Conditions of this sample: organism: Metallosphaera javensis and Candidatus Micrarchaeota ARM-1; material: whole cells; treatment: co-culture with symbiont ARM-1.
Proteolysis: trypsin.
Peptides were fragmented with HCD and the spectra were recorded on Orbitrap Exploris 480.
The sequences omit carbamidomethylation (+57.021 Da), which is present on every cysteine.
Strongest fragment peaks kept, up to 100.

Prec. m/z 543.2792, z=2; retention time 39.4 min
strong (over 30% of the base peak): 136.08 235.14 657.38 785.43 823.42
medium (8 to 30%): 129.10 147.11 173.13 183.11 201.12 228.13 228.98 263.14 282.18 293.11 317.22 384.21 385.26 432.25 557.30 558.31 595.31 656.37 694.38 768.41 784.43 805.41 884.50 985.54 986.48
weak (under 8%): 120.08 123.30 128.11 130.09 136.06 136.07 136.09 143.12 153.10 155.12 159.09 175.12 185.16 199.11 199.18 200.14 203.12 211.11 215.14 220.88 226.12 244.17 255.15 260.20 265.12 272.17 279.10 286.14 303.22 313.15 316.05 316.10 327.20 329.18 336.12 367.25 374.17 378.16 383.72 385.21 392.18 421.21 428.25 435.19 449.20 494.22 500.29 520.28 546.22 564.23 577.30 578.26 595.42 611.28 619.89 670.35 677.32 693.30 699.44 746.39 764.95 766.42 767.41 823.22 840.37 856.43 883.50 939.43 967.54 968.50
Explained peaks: 147.11: y1 +K | 260.20: y2 +L | 317.22: y3 +G | 432.25: y4 +D | 595.31: y5 +Y | 694.38: y6 +V | 823.42: y7 +E | 986.48: y8 +Y | 263.14: b2 +VY | 392.18: b3 +E | 129.10: y1-H2O | 130.09: y1-NH3 | 577.30: y5-H2O | 805.41: y7-H2O | 374.17: b3-H2O | 235.14: a2 | 265.12: int YE-CO | 279.10: int YD | 286.14: int DGL | 293.11: int YE | 336.12: int YDG | 378.16: int VYD | 449.20: int YDGL | 136.08: immonium Y
Plausible peptides:
1) VYEVYDGLK | 99%
Molecular formula: C51H76N10O16 | Precursor mass error: -0.2 ppm | Intensity explained: 46% | Cleavages seen: 8 of 8 | Precursor neutral mass: 1084.544 Da | Residues whose order the peaks leave open: none
Probably co-isolated: VTVQVGDLPR/2 at m/z 542.31, with 175.12: y1 | 201.12: b2 | 272.17: y2 | 385.26: y3 | 428.25: b4 | 557.30: y5 | 656.37: y6 | 784.43: y7 | 883.50: y8